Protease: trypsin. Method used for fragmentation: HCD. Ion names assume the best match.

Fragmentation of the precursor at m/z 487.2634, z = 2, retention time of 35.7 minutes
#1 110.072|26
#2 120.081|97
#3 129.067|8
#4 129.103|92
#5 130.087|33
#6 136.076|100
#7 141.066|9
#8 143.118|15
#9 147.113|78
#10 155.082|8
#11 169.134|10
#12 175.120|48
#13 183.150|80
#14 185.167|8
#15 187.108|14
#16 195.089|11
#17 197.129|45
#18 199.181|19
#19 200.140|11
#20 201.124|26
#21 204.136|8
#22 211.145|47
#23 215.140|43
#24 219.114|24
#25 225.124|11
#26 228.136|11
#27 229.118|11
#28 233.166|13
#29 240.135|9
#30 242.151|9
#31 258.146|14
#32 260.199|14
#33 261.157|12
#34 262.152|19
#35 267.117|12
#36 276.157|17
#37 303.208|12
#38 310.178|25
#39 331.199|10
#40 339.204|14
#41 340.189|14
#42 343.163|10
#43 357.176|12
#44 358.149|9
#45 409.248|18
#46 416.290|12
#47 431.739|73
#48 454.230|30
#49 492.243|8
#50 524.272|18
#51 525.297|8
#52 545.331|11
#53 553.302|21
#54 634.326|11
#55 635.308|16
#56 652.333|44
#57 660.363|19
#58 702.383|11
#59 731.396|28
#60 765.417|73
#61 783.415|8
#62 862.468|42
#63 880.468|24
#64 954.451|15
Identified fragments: y1-18 at 129.103, y1-17 at 130.087, y1 at 147.113, a2 at 215.140, b2-18 at 225.124, y3 at 303.208, y4 at 416.290, y5 at 545.331, y6 at 660.363, y7 at 731.396
Hits:
* ELADELGVK (0.99)
Modifications: none; Bond coverage: 6 of 8; Measured neutral mass: 972.512 Da